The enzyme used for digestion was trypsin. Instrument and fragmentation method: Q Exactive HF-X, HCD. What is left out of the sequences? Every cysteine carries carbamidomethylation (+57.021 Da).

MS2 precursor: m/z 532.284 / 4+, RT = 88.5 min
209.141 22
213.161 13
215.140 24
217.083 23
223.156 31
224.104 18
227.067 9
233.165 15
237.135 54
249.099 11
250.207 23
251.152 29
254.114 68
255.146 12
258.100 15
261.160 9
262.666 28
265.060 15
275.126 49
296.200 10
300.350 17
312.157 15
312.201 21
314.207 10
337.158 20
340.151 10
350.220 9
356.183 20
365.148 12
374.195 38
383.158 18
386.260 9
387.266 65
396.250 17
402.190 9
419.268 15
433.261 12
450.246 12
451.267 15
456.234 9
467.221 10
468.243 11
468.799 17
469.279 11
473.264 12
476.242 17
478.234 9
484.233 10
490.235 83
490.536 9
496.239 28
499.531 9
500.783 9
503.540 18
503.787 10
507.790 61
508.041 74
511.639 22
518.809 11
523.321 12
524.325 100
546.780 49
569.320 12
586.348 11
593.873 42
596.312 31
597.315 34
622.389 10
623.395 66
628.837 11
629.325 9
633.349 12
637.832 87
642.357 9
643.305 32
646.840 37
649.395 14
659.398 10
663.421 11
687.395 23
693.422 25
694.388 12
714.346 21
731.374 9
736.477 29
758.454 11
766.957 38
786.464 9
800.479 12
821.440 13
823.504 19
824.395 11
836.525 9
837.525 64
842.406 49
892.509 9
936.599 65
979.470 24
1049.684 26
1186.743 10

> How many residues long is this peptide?
18 amino acid residues.

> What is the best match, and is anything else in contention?
S[Phospho]PSELFAQHIVTIVHHVK[Label:2H(4)] [high, 98%]

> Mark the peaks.
209.14 int VH-CO; 213.16 int IV; 215.14 int TI; 217.08 int SE; 223.16 int HI-CO; 233.17 int LF-CO; 237.14 int VH; 250.21 y2; 251.15 int HI; 254.11 b3-H3PO4; 261.16 int LF; 262.67 y4++; 265.06 b2; 275.13 int HH; 296.20 int IVT-H2O; 312.20 y5++; 314.21 int IVT; 350.22 int HIV; 374.20 int VHH; 383.16 b4-H3PO4; 387.27 y3; 396.25 y10+++; 419.27 y7++; 450.25 int AQHI; 451.27 int HIVT; 468.80 y8++; 473.26 int VHHV; 484.23 int FAQH; 490.24 b9-H3PO4++; 490.54 y17++++; 496.24 b5-H3PO4; 507.79 precursor-H3PO4++++; 508.04 precursor-H3PO4++++ M+1; 511.64 y13+++; 524.33 y4; 546.78 b10-H3PO4++; 593.87 y10++; 596.31 b11-H3PO4++; 623.40 y5; 643.31 b6-H3PO4; 646.84 b12-H3PO4++; 649.40 y11-NH3++; 693.42 y12++; 714.35 b7-H3PO4; 736.48 y6; 758.45 y13-NH3++; 766.96 y13++; 821.44 b15-H3PO4++; 823.50 y14++; 837.53 y7; 842.41 b8-H3PO4; 936.60 y8; 979.47 b9-H3PO4; 1049.68 y9; 1186.74 y10